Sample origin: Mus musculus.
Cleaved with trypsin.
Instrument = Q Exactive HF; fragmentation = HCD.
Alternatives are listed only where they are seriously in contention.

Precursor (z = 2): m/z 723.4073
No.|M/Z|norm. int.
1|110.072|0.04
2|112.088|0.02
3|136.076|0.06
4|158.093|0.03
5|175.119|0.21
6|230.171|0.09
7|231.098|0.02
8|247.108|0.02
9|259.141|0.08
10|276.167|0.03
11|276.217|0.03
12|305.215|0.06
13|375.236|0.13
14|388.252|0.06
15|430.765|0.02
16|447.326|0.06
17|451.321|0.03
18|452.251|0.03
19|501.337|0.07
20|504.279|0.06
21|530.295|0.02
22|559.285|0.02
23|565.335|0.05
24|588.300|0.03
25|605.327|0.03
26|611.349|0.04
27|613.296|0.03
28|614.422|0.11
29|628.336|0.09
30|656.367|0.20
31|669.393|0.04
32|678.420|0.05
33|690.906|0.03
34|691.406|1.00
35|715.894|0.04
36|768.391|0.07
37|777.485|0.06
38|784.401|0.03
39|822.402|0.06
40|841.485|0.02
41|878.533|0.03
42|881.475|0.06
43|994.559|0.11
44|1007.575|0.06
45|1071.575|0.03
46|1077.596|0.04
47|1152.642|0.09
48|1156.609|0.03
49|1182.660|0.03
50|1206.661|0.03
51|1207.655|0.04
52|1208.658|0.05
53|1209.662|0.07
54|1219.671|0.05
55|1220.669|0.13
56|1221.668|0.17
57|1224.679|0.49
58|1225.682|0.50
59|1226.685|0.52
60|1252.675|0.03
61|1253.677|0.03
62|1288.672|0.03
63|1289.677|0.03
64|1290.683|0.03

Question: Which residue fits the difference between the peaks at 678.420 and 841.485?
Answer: The gap amounts to 163.065; the matching residue is tyrosine (Y) at residue mass 163.063.

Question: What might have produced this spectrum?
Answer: [+304.2071]-M[+15.9949]LLYTEVTR (prob. 99%)

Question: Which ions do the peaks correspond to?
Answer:
175.12 y1+
276.17 y2+
375.24 y3+
504.28 y4+
605.33 y5+
768.39 y6+
881.48 y7+
994.56 y8+
452.25 b1+
565.34 b2+
678.42 b3+
841.49 b4+
1071.58 b6+
158.09 y1-NH3+
259.14 y2-NH3+
588.30 y5-NH3+
501.34 b2-CH4SO+
614.42 b3-CH4SO+
777.49 b4-CH4SO+
878.53 b5-CH4SO+
1007.58 b6-CH4SO+
1152.64 b7-H2O+
1253.68 b8-H2O+
691.41 precursor-CH4SO++
112.09 imm. R-NH3
136.08 imm. Y
305.22 intact tag

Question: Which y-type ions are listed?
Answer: y1, y2, y3, y4, y5, y6, y7 and y8.

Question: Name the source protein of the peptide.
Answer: Rab GDP dissociation inhibitor alpha (Gdi1, P50396), residues 90 to 98.